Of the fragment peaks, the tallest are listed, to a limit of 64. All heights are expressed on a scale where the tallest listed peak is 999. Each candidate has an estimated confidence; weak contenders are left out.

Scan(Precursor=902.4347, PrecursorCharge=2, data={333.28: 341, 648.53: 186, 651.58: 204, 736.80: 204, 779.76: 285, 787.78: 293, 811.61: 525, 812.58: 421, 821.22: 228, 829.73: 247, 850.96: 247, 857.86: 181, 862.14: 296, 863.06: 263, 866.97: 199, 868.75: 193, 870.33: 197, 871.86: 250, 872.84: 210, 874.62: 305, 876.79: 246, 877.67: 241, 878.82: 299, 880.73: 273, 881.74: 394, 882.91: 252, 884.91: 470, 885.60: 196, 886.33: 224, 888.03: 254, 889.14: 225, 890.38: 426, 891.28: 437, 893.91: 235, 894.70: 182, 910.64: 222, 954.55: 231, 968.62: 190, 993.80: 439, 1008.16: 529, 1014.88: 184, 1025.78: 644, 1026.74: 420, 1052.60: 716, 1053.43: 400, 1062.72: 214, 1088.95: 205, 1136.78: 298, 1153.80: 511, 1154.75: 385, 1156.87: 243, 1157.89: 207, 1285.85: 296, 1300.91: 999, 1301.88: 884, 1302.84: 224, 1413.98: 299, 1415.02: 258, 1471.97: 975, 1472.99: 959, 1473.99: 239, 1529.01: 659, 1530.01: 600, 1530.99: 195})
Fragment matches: 333.28 -> y2; 648.53 -> y5; 811.61 -> y6; 910.64 -> y7; 1025.78 -> y8; 1153.80 -> y9; 1300.91 -> y10; 1413.98 -> y11; 1529.01 -> y12; 651.58 -> b5; 779.76 -> b6; 993.80 -> b8; 1156.87 -> b9; 1285.85 -> b10; 1471.97 -> b12; 736.80 -> b12++; 1136.78 -> y9-NH3; 876.79 -> b7-H2O; 893.91 -> parent-H2O++; 1026.74 -> y8 13C; 1154.75 -> y9 13C; 1157.89 -> b9 13C; 1301.88 -> y10 13C; 1415.02 -> y11 13C; 1472.99 -> b12 13C; 1530.01 -> y12 13C
Possible identities:
1. FKDIFQDVYEADWK - 0.99
Modified residues: none
Mass error: +1.8 ppm
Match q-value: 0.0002
Observed mass: 1802.855 Da
Order taken from the database: F1-K2, A11-D12, W13-K14

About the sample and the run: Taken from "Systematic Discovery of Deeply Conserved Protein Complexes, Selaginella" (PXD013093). Biological source: Selaginella moellendorffii. The digestion used trypsin. Measurements were performed with Orbitrap Fusion Lumos as the instrument. Fragment m/z values are accurate only to about 0.5.